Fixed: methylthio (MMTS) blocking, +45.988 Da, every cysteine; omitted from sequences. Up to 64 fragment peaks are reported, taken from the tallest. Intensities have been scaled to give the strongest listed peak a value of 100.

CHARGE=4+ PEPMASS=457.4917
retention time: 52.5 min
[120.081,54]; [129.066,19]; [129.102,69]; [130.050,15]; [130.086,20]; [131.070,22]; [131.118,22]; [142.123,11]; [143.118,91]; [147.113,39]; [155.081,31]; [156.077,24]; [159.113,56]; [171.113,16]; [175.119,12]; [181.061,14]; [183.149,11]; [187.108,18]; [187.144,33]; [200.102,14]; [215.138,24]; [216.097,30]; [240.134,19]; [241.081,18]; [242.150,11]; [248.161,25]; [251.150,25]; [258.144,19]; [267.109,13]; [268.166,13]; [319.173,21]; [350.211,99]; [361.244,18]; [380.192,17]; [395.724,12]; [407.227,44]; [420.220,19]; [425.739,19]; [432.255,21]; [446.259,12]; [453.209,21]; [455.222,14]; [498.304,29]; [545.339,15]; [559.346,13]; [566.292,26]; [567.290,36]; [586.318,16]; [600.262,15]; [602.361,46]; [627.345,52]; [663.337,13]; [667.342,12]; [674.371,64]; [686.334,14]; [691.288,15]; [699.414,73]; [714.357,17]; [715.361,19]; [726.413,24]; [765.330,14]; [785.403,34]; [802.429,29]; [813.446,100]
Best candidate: SQKLEEEGISVEHLTK (very strong)
PTMs: none
Chemical formula: C78H131N21O29
Mass error: -2.4 ppm
Explained intensity: 31%
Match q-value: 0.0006
From protein: Mechanosensitive ion channel MscS domain-containing protein (AXG93_1774s1370, A0A176W1U8)
Residues whose order the peaks leave open: S1-Q2, K3-E5, E7-I9
What each peak is:
- y1, 147.113
- y2, 248.161
- y3, 361.244
- y4, 498.304
- y5, 627.345
- y6, 726.413
- y7, 813.446
- y7^2, 407.227
- b2, 216.097
- b5, 586.318
- b6, 715.361
- y1-18, 129.102
- y1-17, 130.086
- int. GIS-18, 240.134
- int. GIS, 258.144
- int. EHL, 380.192
- int. SVEH, 453.209

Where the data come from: The biological source of the sample is Marchantia polymorpha. Cleaved with trypsin. Peptides were fragmented with HCD and the spectra were recorded on Orbitrap Exploris 480.